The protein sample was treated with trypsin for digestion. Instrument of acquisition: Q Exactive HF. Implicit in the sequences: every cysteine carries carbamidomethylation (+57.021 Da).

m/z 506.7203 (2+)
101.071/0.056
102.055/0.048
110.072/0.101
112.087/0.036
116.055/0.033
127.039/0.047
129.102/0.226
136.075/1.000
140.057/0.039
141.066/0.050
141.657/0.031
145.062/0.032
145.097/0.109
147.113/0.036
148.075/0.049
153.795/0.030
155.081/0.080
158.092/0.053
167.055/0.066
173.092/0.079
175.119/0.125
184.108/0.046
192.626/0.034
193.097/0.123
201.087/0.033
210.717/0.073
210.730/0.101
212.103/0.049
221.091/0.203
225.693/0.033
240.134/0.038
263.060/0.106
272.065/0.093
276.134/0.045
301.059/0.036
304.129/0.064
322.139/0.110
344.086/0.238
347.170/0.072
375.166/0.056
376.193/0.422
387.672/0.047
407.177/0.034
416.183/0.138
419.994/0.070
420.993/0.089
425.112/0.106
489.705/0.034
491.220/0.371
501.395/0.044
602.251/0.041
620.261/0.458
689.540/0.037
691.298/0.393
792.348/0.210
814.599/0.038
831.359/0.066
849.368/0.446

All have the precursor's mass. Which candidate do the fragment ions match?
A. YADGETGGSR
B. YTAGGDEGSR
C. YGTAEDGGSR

Candidate C, YGTAEDGGSR.

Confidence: very high
Fragment annotation:
immonium E	102.055
immonium R-NH3	112.087
immonium Y	136.075
int(GS)	145.062
int(TA-CO)	145.097
int(TA-H2O)	155.081
y1-NH3	158.092
int(TA)	173.092
y1	175.119
a2	193.097
int(AE)	201.087
b2	221.091
b3-H2O	304.129
b3	322.139
b4-H2O	375.166
y4	376.193
y8-H2O^2	387.672
y9-H2O^2	416.183
y5	491.220
y6-H2O	602.251
y6	620.261
y7	691.298
y8	792.348
y9-H2O	831.359
y9	849.368